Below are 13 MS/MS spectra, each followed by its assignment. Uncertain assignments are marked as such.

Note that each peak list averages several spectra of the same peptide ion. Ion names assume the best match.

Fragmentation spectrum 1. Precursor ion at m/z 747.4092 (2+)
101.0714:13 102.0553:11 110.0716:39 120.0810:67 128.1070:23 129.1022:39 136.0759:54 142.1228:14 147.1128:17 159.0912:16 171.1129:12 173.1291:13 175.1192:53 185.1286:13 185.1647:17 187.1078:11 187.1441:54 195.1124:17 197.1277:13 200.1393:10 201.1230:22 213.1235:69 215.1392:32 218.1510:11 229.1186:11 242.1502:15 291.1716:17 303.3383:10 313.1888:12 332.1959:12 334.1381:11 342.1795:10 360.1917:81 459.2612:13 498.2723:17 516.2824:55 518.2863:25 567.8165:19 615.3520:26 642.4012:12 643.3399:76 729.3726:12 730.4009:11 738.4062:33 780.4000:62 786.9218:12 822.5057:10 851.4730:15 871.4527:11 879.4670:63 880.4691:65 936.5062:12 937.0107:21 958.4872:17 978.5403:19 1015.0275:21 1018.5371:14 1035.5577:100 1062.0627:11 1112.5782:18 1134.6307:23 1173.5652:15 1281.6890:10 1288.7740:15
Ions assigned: y1 +R 175.1192 | y5 643.3399 | y6 +H 780.4000 | y7 +V 879.4670 | y8 +V 978.5403 | y9 +G 1035.5577 | y9++ 518.2863 | y10 +V 1134.6307 | y10++ 567.8165 | y11 +F 1281.6890 | b2 +[Acetyl]-IG 213.1235 | b3 +F 360.1917 | b4 +V 459.2612 | b5 +G 516.2824 | b6 +V 615.3520 | b8 +VH 851.4730 | y9-NH3 1018.5371 | b2-H2O 195.1124 | b3-H2O 342.1795 | b5-H2O 498.2723 | a1 128.1070 | a2 185.1286 | a3 332.1959 | precursor-H2O++ 738.4062 | E immonium 102.0553 | H immonium 110.0716 | F immonium 120.0810 | y7 13C 880.4691
Call: [Acetyl]-IGFVGVVHPELER (99%)
Cleavages seen: 8 of 12
Order taken from the database: I1-G2, P9-E12

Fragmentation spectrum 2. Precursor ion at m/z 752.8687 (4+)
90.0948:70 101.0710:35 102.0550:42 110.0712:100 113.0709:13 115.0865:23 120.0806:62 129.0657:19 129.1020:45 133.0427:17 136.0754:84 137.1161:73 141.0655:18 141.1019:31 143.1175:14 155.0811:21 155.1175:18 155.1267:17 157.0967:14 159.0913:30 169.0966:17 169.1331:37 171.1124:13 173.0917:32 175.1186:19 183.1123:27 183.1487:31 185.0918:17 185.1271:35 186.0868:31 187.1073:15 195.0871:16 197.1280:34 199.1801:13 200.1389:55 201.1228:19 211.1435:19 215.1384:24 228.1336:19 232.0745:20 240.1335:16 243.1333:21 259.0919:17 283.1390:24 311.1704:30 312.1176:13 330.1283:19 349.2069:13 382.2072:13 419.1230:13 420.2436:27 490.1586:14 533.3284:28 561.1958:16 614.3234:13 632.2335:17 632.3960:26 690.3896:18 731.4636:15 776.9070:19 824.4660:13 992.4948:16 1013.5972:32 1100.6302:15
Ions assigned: b2 +AC[Carbamidomethyl] 232.0745 | b4 +EE 490.1586 | b5 +A 561.1958 | b6 +A 632.2335 | y1-H2O 129.1020 | Q immonium 101.0710 | E immonium 102.0550 | H immonium 110.0712 | F immonium 120.0806 | C(cam) immonium 133.0427
Call: AC[Carbamidomethyl]EEAAEGQVVS[Carbamidomethyl]PVNFNSPGQVVIAGH[Carbamidomethyl]K (45%) / AC[Carbamidomethyl]EEAAE[Carbamidomethyl]GQVVS[Carbamidomethyl]PVNFNSPGQVVIAGHK (10%)

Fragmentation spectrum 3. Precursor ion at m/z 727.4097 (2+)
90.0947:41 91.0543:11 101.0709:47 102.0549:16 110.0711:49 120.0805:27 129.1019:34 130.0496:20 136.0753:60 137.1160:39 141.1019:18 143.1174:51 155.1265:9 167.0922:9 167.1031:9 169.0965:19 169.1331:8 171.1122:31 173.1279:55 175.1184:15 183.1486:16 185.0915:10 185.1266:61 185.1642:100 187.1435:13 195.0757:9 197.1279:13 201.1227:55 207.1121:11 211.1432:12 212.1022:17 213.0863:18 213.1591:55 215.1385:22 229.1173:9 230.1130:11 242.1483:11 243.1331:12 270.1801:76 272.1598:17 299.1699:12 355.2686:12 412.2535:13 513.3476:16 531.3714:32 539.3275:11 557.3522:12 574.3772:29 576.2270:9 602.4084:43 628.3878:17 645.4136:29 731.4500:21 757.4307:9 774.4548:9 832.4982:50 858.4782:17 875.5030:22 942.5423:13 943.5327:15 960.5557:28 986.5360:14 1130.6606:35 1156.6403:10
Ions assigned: a1 129.1019 | Q immonium 101.0709 | E immonium 102.0549
Call: [Carbamyl]-IVGLQTEAPLK[Carbamyl]R[Carbamyl] (60%)

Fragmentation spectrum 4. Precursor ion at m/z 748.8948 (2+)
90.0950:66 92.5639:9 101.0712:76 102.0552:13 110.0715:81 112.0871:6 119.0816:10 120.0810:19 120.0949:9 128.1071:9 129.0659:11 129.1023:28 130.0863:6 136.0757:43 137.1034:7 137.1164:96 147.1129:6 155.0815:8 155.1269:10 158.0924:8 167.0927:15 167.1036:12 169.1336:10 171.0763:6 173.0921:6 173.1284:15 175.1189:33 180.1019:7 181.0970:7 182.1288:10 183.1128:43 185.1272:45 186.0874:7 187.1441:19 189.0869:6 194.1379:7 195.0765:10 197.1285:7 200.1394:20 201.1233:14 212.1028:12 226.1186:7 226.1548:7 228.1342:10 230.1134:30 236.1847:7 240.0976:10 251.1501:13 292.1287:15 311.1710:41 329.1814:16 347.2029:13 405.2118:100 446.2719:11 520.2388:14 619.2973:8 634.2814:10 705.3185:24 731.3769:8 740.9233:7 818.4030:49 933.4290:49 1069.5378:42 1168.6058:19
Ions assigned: y1 +R[Label:13C(6)15N(4)] 185.1272 | y3 +GY 405.2118 | y4 +D 520.2388 | y5 +N 634.2814 | y6 +A 705.3185 | y7 +L 818.4030 | y8 +D 933.4290 | y9 +K[Label:13C(6)15N(2)] 1069.5378 | y10 +V 1168.6058 | b2 +VT 201.1233 | b3 +Q 329.1814 | b2-H2O 183.1128 | b3-H2O 311.1710 | a2 173.1284 | Q immonium 101.0712 | Y immonium 136.0757
Call: VTQVK[Label:13C(6)15N(2)]DLANDGYR[Label:13C(6)15N(4)] (99%)
Cleavages seen: 10 of 12
Order taken from the database: V1-T2, G11-Y12

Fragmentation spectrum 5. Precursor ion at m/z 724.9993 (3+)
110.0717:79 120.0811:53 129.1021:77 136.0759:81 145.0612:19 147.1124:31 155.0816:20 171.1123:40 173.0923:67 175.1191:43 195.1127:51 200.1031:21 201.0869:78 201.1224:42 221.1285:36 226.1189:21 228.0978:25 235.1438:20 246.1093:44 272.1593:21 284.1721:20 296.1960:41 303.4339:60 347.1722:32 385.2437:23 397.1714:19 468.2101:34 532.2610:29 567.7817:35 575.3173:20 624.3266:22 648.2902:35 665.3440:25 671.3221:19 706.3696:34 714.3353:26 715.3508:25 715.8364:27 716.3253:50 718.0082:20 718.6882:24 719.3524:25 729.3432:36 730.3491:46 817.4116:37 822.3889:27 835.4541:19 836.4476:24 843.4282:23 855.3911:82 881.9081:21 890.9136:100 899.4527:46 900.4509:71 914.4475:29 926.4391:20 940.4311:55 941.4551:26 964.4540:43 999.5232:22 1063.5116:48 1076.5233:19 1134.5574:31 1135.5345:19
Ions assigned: y1 +K 147.1124 | y2 +H 284.1721 | y6 714.3353 | y8 +PE 940.4311 | y10++ +HW[Dioxidation] 648.2902 | y14++ 855.3911 | y15++ +A 890.9136 | y16++ +F 964.4540 | b2 +SG 145.0612 | b3 +T 246.1093 | y1-H2O 129.1021 | y15-H2O++ 881.9081 | b3-H2O 228.0978 | H immonium 110.0717 | F immonium 120.0811
Call: SGTFATEAIHW[Dioxidation]PESVDEHK (99%)
Cleavages seen: 9 of 18
Order taken from the database: S1-G2, T6-I9, H10-W11, P12-E13, S14-E17

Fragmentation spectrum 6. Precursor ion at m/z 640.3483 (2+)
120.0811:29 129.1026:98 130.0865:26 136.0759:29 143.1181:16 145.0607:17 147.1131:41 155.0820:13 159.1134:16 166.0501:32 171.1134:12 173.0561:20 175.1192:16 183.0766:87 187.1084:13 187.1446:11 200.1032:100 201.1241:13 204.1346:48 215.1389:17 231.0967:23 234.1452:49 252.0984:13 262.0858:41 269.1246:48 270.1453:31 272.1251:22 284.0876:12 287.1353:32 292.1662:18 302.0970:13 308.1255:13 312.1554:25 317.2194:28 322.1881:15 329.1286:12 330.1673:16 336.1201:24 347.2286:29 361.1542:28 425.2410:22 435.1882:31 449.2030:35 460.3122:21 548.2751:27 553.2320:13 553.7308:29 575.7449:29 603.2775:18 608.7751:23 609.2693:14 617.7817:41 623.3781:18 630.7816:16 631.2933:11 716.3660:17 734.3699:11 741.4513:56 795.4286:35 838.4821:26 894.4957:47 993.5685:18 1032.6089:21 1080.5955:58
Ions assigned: y1 +K 147.1131 | y2 +S 234.1452 | y3 +I 347.2286 | y4 +L 460.3122 | y5 +Y 623.3781 | y6 +D[Carbamidomethyl] 795.4286 | y7 +V 894.4957 | y8 +V 993.5685 | y9 +S 1080.5955 | b2 +AQ 200.1032 | b3 +S 287.1353 | y1-H2O 129.1026 | y1-NH3 130.0865 | b2-NH3 183.0766 | b3-H2O 269.1246 | int(VD[Carbamidomethyl]Y) 435.1882 | int(D[Carbamidomethyl]YL) 449.2030 | int(VD[Carbamidomethyl]YL) 548.2751 | Y immonium 136.0759
Call: AQSVVD[Carbamidomethyl]YLISK (99%)
Cleavages seen: 9 of 10
Order taken from the database: A1-Q2

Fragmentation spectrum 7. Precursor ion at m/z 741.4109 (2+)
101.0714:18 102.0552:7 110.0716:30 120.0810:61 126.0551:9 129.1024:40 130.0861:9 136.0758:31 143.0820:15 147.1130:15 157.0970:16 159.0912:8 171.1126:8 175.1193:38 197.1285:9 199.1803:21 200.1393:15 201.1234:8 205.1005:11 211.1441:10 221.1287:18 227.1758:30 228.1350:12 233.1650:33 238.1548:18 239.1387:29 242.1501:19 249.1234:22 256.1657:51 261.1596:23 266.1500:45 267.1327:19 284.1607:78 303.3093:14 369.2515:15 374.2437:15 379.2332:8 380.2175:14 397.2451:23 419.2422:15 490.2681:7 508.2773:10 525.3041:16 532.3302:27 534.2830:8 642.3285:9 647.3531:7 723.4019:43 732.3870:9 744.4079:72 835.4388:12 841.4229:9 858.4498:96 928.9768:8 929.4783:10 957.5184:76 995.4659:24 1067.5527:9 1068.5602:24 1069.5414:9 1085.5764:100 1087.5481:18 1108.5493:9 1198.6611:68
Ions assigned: y1 +R 175.1193 | y3 +LM 419.2422 | y4 +I 532.3302 | y5 +D 647.3531 | y6 +P 744.4079 | y7 +N 858.4498 | y8 +V 957.5184 | y9 +Q 1085.5764 | y10 +I 1198.6611 | b2 +[Acetyl]-QL 284.1607 | b3 +I 397.2451 | b4 +Q 525.3041 | y7-NH3 841.4229 | y9-NH3 1068.5602 | y9-H2O++ 534.2830 | b2-H2O 266.1500 | b2-NH3 267.1327 | b3-H2O 379.2332 | b3-NH3 380.2175 | b4-NH3 508.2773 | a1 143.0820 | a2 256.1657 | a3 369.2515 | int(LI-CO) 199.1803 | int(QV-CO) 200.1393 | int(LI) 227.1758 | int(QV) 228.1350 | int(IQ) 242.1501 | Q immonium 101.0714
Call: [Acetyl]-QLIQVNPDILMR (99%)
Cleavages seen: 9 of 11
Order taken from the database: Q1-L2, L10-M11

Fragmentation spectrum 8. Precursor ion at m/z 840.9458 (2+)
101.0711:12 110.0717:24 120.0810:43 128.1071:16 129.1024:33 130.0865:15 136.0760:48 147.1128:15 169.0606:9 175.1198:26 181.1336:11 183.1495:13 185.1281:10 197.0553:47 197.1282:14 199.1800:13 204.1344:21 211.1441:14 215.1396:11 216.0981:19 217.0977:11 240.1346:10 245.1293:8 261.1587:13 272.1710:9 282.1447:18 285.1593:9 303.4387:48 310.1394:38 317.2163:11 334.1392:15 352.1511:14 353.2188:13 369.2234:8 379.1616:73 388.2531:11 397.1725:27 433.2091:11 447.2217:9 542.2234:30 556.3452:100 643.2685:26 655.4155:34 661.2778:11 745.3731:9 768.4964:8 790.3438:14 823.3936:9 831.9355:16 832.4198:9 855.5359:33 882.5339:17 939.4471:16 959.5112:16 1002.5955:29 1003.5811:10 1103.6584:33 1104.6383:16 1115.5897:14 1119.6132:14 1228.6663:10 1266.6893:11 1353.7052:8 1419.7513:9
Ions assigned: y1 +K 147.1128 | y2 +G 204.1344 | y3 +L 317.2163 | y4 +A 388.2531 | y6 +PA 556.3452 | y7 +V 655.4155 | y8 +I 768.4964 | y9 +S 855.5359 | y10 +F 1002.5955 | y11 +T 1103.6584 | y1-H2O 129.1024 | y1-NH3 130.0865 | b6-H2O 661.2778 | precursor-H2O++ 831.9355 | precursor-NH3++ 832.4198 | int(PAA) 240.1346 | int(PAAL) 353.2188 | F immonium 120.0810 | Y immonium 136.0760
Call: DGISY[Acetyl]TFSIVPAALGK (99%)
Cleavages seen: 10 of 15
Order taken from the database: D1-Y5, P11-A12

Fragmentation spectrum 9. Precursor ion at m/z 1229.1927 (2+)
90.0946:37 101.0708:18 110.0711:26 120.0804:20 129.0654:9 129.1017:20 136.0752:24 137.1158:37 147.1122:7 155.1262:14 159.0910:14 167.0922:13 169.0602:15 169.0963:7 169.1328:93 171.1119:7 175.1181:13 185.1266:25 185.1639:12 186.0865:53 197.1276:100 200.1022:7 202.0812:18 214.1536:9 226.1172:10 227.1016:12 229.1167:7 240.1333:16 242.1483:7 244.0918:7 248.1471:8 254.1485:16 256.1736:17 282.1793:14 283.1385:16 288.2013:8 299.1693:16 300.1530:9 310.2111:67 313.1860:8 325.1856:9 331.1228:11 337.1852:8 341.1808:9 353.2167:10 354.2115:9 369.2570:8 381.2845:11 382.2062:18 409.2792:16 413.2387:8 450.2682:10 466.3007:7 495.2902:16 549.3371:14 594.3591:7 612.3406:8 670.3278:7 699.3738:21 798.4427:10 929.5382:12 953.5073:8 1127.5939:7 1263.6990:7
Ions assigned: y1 +K[Label:13C(6)15N(2)] 155.1262 | y2 +T 256.1736 | y3 +L 369.2570 | y5 +NE 612.3406 | y6 +S 699.3738 | y7 +V 798.4427 | y10 +SEL 1127.5939 | y11 +K[Label:13C(6)15N(2)] 1263.6990 | b2 +GQ 186.0865 | b3 +P 283.1385 | b4 +V 382.2062 | b5 +L 495.2902 | b6 +V 594.3591 | y1-H2O 137.1158 | b2-NH3 169.0602 | a4 354.2115 | Q immonium 101.0708
Call: GQPVLVGTISIEK[Label:13C(6)15N(2)]SELVSNELTK[Label:13C(6)15N(2)] (99%)
Cleavages seen: 13 of 22
Order taken from the database: G1-Q2, G7-E12, S14-L16, N19-E20

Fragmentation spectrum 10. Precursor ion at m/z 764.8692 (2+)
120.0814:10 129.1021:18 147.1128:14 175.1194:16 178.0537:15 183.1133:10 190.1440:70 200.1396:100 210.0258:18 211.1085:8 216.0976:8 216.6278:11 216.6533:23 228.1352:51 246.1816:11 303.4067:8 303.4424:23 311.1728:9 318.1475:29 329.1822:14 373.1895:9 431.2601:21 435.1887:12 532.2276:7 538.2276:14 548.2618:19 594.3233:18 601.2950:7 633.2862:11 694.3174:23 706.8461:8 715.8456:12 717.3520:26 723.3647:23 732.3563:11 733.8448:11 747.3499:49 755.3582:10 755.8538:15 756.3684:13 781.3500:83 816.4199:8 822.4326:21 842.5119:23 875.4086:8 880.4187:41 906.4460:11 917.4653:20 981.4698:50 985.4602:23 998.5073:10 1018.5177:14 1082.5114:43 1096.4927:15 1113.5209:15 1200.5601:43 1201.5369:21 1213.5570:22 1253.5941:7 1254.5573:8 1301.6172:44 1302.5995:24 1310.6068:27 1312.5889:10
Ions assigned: y1 +K 147.1128 | y2 +V 246.1816 | y4 +GQ 431.2601 | y5 +Y 594.3233 | y6 +E 723.3647 | y7 +V 822.4326 | y8 +M[Dioxidation] 985.4602 | y9 +Q 1113.5209 | y10 +S 1200.5601 | y11 +T 1301.6172 | b2 +NL 228.1352 | b3 +T 329.1822 | y1-H2O 129.1021 | y9-NH3 1096.4927 | y9-H2O++ 548.2618 | b2-NH3 211.1085 | b3-H2O 311.1728 | a2 200.1396 | precursor-H2O++ 755.8538 | precursor-H2O++ 13C 756.3684 | y11 13C 1302.5995
Call: NLTSQM[Dioxidation]VEYGQVK (99%)
Cleavages seen: 10 of 12
Order taken from the database: N1-L2, G10-Q11

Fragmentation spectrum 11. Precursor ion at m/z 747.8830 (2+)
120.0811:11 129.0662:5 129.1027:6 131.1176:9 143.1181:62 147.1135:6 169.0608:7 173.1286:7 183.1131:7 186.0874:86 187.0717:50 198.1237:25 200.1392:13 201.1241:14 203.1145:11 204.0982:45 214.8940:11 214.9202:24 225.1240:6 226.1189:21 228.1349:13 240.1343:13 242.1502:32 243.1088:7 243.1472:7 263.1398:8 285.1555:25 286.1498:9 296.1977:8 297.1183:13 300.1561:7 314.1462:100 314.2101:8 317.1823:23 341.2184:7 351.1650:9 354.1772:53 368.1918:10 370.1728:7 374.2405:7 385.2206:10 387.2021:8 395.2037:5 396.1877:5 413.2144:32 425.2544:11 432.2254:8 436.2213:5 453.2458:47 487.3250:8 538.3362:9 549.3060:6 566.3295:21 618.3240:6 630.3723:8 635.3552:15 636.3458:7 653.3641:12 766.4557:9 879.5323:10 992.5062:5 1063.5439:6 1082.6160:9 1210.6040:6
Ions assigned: y1 +K 147.1135 | y3 +NI 374.2405 | y4 +L 487.3250 | y8 992.5062 | y9 +A 1063.5439 | y10 +F 1210.6040 | b2 +[Carbamidomethyl]-LN 285.1555 | b3 +F 432.2254 | y1-H2O 129.1027 | a1 143.1181 | F immonium 120.0811
Call: [Carbamidomethyl]-LNFANEFDLNIK (90%)
Cleavages seen: 6 of 11
Order taken from the database: L1-N2, N5-D8, N10-I11

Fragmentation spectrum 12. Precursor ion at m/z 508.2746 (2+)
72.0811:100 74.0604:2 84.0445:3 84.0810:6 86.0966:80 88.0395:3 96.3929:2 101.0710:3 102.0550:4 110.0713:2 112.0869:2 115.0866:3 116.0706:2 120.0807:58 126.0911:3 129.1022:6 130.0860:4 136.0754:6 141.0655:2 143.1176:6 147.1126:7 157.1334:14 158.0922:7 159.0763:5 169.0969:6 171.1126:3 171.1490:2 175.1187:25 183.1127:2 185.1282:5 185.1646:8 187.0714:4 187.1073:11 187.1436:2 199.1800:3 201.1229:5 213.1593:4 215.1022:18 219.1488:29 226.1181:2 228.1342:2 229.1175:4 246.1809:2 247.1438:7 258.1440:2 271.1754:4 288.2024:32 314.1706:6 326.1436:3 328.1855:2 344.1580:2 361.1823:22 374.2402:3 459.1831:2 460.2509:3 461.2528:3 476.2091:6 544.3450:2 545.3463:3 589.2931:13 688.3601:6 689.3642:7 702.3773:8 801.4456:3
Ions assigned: y1 +R 175.1187 | y2 +I 288.2024 | y4 +GD 460.2509 | y5 +E 589.2931 | y6 +I 702.3773 | y7 +V 801.4456 | b2 +VD 215.1022 | b3 +V 314.1706 | y1-NH3 158.0922 | y2-NH3 271.1754 | a2 187.1073 | int(EG-CO) 159.0763 | int(VI-CO) 185.1646 | int(EG) 187.0714 | int(DI-CO) 201.1229 | int(VI) 213.1593 | int(DI) 229.1175 | int(DVI) 328.1855 | V immonium 72.0811 | E-H2O immonium 84.0445 | L/I immonium 86.0966 | D immonium 88.0395 | E immonium 102.0550 | R-NH3 immonium 112.0869
Call: VDVIEGDIR (99%)
Cleavages seen: 6 of 8
Order taken from the database: V1-D2, G6-D7

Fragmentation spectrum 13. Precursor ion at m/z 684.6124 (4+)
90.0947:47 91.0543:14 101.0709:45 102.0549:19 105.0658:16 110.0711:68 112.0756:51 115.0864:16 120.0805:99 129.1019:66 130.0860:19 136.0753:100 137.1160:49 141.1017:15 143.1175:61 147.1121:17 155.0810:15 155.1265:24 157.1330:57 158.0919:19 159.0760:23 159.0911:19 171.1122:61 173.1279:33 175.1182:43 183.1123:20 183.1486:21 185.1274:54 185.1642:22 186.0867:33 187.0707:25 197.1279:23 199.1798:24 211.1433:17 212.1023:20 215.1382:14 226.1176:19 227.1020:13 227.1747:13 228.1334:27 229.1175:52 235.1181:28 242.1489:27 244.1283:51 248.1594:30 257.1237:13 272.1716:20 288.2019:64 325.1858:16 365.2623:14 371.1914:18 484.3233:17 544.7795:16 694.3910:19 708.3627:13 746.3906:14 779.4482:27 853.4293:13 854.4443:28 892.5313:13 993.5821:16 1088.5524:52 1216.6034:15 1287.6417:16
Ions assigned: y1 +K 147.1121 | y2 +T 248.1594 | y7 854.4443 | y9 +PH 1088.5524 | y9++ 544.7795 | y11 +GA 1216.6034 | y12 +A 1287.6417 | b2 +GT 159.0760 | y1-H2O 129.1019 | y1-NH3 130.0860 | int(GAP) 226.1176 | int(NAA) 257.1237 | int(AIDA) 371.1914 | H immonium 110.0711 | F immonium 120.0805
Call: GTDGTIK[Label:13C(6)15N(2)]VAIDAINAAGAPHC[Carbamidomethyl]FLSVTK (90%)
Cleavages seen: 7 of 26
Order taken from the database: G1-T2, D3-A15, G17-A18, P19-H20, C21-V25

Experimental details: The sample was taken from Escherichia coli. Fragmentation mode: HCD.